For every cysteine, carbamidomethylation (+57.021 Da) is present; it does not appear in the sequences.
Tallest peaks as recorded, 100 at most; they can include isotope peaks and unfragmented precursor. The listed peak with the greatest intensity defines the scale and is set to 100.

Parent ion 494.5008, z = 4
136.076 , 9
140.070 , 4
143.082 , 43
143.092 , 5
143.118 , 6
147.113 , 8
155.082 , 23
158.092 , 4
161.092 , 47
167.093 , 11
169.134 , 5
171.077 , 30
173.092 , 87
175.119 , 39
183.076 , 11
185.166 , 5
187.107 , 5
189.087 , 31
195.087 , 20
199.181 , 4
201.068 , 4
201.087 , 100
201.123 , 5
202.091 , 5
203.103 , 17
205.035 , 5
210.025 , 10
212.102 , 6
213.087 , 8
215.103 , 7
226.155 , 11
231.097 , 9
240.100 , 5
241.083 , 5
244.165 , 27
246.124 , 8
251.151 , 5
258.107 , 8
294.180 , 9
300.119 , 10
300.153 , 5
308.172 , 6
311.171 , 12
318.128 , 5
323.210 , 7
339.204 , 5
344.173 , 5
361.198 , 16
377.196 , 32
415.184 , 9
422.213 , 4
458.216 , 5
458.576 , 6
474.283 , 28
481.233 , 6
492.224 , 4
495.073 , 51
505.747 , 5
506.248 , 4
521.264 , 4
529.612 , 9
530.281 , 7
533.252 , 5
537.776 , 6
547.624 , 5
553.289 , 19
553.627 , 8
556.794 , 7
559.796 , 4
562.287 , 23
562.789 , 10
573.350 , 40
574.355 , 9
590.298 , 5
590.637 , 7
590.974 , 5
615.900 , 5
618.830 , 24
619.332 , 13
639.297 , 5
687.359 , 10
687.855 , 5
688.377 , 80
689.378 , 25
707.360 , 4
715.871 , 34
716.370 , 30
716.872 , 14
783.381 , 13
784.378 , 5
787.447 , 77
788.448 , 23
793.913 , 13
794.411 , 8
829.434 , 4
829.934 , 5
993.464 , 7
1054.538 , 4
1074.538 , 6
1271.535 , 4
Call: STEAGVGHLLTNRFDMAR - 99%
Modifications: none; Formula: C83H135N27O27S; Calculated mass: 1973.9741 Da; Share of listed intensity explained: 33%; Bonds covered: 12 of 17; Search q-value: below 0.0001; Stretches of unproven order: S1-T2, G5-V6, T11-R13, M16-A17
Fragment assignments:
mz,ion
158.092,y1-NH3
161.092,a2
171.077,b2-H2O
175.119,y1
189.087,b2
240.100,internal-EAG-H2O
258.107,internal-EAG
300.119,b3-H2O
308.172,internal-GHL
318.128,b3
377.196,y3
458.576,y11+++
492.224,y4
505.747,y8++
506.248,y8++ M+1
529.612,y14+++
553.289,y15+++
553.627,y15+++ M+1
562.287,y9++
562.789,y9++ M+1
618.830,y10++
619.332,y10++ M+1
639.297,y5
687.359,y11++
687.855,y11++ M+1
707.360,y12-NH3++
715.871,y12++
716.370,y12++ M+1
716.872,y12++ M+2
793.913,y14++
794.411,y14++ M+1
829.434,y15++
829.934,y15++ M+1
993.464,y8-NH3
Likely interfering peptide: AEVDVIWR/2 at m/z 494.27, with b2 201.087, b3 300.153, y2 361.198, b4 415.184, y3 474.283, y4 573.350, y5 688.377, y6 787.447

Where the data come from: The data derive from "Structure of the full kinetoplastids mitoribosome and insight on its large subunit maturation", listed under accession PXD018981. The study covers Leishmania tarentolae and Trypanosoma cruzi cruzi. The digesting enzyme was trypsin. Fragment spectra were generated by HCD and measured on Q Exactive.